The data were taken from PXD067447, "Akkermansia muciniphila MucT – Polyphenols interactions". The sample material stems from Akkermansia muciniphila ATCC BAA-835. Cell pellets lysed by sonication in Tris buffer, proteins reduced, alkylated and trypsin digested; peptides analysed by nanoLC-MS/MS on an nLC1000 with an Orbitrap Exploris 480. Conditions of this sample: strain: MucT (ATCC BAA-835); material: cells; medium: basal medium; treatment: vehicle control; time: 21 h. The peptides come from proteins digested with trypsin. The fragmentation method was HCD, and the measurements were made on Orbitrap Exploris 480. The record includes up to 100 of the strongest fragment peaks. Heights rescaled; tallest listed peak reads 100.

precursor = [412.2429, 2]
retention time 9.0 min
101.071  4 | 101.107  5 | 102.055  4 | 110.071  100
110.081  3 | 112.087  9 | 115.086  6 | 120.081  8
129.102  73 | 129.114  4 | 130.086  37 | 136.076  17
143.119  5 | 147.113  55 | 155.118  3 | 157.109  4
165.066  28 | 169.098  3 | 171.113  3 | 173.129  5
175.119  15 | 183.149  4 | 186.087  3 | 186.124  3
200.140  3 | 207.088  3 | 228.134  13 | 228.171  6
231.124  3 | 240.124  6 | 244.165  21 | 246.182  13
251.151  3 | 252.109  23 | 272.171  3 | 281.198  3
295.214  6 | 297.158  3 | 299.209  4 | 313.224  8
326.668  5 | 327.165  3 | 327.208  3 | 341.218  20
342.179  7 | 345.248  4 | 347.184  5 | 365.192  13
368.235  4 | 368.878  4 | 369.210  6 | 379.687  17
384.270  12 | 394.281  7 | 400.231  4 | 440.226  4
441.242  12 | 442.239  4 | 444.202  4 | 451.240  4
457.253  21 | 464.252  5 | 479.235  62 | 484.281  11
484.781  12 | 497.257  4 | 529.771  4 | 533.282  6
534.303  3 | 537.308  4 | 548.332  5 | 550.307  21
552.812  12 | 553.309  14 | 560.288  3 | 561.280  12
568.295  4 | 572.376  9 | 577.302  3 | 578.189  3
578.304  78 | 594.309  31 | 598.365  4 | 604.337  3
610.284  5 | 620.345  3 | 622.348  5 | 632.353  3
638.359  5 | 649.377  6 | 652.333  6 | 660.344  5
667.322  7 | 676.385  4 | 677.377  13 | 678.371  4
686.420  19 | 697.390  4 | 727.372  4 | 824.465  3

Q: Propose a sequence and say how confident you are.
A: HNLNVVK (high)

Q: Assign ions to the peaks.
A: 101.107: immonium K, 110.071: immonium H, 129.102: y1-H2O, 130.086: y1-NH3, 147.113: y1, 200.140: int. NL-CO, 228.134: int. NL, 228.171: y2-H2O, 240.124: b4^2+, 246.182: y2, 252.109: b2, 342.179: int. NLN, 345.248: y3, 347.184: b3-H2O, 365.192: b3, 441.242: int. NLNV, 451.240: a4, 479.235: b4, 550.307: a5, 560.288: b5-H2O, 561.280: b5-NH3, 572.376: y5, 578.304: b5, 649.377: a6, 660.344: b6-NH3, 677.377: b6, 686.420: y6

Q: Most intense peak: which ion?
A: What appears at m/z 110.071 is immonium H, namely the immonium ion of histidine.

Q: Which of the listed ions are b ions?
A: b2, b3, b4, b5 and b6.

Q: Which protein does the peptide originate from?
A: Alanine racemase (Amuc_2011, B2UP50), residues 20 to 26.

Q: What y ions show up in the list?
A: y1, y2, y3, y5 and y6.